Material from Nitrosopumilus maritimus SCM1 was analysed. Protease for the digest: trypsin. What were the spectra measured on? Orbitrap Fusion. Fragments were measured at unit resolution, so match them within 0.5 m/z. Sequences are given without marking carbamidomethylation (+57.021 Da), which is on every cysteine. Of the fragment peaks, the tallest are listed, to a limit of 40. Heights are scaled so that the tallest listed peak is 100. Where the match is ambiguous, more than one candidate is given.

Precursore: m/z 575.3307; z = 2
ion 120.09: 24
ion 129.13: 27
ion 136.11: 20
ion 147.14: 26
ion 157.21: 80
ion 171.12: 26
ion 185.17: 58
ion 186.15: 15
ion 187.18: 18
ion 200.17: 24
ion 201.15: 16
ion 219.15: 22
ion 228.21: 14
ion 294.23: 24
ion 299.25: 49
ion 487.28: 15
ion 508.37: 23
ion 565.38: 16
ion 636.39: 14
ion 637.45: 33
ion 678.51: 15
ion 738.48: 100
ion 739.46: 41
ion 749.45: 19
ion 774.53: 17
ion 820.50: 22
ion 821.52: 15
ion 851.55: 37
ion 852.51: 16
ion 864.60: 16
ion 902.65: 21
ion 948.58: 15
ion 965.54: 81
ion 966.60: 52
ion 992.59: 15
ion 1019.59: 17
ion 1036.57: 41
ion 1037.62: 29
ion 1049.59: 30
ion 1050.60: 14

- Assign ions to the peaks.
  738.48 = y6, 965.54 = y8, 157.21 = a2, 185.17 = b2, 966.60 = y8 isotope, 299.25 = b3, 1036.57 = y9, 739.46 = y6 isotope, 851.55 = y7, 637.45 = y5, 1037.62 = y9 isotope, 129.13 = y1-H2O, 147.14 = y1, 294.23 = y2, 120.09 = immonium F, 508.37 = y4, 1019.59 = y9-NH3, 852.51 = y7 isotope, 948.58 = y8-NH3

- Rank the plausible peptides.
  LANLTETIFK
Assignment confidence: 99%

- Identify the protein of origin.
  Phosphopantetheine adenylyltransferase (coaD, A9A4T6), residues 59 to 68.

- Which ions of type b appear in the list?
  b2 and b3.

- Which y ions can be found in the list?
  y1, y2, y4, y5, y6, y7, y8 and y9.